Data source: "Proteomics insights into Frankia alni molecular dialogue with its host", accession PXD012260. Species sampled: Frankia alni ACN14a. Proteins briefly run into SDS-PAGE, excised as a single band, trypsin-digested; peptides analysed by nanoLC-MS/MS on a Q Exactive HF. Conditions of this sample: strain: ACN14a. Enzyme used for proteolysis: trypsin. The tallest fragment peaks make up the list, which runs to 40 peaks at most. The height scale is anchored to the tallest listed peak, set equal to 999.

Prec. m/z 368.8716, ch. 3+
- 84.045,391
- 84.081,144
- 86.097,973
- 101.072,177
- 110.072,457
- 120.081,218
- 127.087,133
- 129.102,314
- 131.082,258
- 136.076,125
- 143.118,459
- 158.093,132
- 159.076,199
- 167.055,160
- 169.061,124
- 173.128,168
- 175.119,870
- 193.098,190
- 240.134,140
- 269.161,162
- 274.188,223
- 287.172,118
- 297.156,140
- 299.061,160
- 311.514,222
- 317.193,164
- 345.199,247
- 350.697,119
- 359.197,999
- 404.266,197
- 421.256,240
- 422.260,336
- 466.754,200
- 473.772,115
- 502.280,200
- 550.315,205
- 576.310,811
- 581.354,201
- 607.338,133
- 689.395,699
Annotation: 84.08: K-NH3 immonium, 86.10: L/I immonium, 131.08: a2, 158.09: y1-NH3, 159.08: b2, 175.12: y1, 345.20: y6²⁺, 404.27: y3, 473.77: y9²⁺, 502.28: y10²⁺, 576.31: y5, 689.40: y6
First choice: TGGSILGDKTR 0.99
Modifications: none; Calculated mass: 1103.5935 Da; Precursor error: -0.5 ppm; Protein: ATPase/kinase associated with arginine transport (argK, Q0RFZ9); Organism: Frankia alni; Neutral mass: 1103.593 Da; Order taken from the database: G3-I5, G7-D8, K9-T10